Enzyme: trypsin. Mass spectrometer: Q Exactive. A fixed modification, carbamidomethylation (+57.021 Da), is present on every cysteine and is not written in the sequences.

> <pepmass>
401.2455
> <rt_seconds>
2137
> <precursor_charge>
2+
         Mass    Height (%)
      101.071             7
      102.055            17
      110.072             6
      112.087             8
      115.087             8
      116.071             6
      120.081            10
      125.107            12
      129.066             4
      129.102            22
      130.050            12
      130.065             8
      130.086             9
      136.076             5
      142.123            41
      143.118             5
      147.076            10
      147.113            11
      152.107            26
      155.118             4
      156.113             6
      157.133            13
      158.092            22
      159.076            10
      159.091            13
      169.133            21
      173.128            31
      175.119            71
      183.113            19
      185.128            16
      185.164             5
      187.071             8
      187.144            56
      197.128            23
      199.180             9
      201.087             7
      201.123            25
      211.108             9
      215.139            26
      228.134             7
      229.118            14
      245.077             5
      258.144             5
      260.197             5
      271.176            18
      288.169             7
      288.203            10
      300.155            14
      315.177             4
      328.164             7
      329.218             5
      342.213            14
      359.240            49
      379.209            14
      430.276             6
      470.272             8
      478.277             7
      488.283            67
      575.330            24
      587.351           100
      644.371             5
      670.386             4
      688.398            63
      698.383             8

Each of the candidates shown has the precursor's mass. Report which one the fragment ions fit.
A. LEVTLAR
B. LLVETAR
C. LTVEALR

C.

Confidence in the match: 0.99
Assigned peaks: immonium E 102.055, immonium R-NH3 112.087, AL-CO internal 157.133, y1-NH3 158.092, TV-CO internal 173.128, y1 175.119, TV-H2O internal 183.113, AL internal 185.128, a2 187.144, b2-H2O 197.128, EA internal 201.087, TV internal 201.123, VE-H2O internal 211.108, b2 215.139, VE internal 229.118, y2-NH3 271.176, y2 288.203, VEA internal 300.155, y3-NH3 342.213, y3 359.240, y4-H2O 470.272, y4 488.283, y5 587.351, y6-H2O 670.386, y6 688.398